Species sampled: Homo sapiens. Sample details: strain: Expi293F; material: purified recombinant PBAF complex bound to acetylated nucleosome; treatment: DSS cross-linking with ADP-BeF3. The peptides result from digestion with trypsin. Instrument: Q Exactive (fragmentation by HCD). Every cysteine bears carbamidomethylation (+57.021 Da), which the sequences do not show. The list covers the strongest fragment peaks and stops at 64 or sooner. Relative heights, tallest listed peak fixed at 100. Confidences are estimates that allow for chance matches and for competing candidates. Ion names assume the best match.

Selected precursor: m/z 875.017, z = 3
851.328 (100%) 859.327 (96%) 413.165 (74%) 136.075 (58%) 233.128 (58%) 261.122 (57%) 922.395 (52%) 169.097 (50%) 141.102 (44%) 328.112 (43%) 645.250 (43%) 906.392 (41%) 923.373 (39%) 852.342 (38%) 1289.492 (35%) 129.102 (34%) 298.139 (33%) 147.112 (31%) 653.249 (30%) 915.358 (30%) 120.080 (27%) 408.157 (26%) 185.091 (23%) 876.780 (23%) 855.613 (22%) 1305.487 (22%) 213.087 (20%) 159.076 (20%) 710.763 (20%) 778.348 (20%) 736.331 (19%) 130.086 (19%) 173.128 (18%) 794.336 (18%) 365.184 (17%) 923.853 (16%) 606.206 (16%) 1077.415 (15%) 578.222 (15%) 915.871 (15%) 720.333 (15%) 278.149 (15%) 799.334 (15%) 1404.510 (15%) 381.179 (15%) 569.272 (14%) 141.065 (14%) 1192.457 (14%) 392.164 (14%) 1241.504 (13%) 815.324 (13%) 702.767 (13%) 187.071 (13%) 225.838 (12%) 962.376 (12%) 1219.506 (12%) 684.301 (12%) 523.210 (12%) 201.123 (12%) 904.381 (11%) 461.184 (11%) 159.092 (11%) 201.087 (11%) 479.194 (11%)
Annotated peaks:
y1 147.112
y2 278.149
y3 365.184
y5 569.272
y6 684.301
y9 1077.415
y11 1289.492
y11++ 645.250
y12 1404.510
y12++ 702.767
y15++ 851.328
y16++ 915.358
b2 187.071
b7 794.336
b8 922.395
y1-H2O 129.102
y1-NH3 130.086
y2-NH3 261.122
b8-H2O 904.381
a2 159.076
int PAE 298.139
int DPD 328.112
int PYM(ox) 408.157
int PAED 413.165
int PDDYD 606.206
int PYM(ox)SIQ 736.331
immonium F 120.080
immonium Y 136.075
Matches: {"GEPYM(ox)SIQPAEDPDDYDDGFSMK": "99%"}
Chemical formula: C112H159N25O44S2 | Intensity explained: 51% | Bonds covered: 11 of 22 | Protein's organism: Homo sapiens | Residues the ladder does not order: G1-E2, P3-I7, P9-E11, P13-D14, D15-D17, G19-F20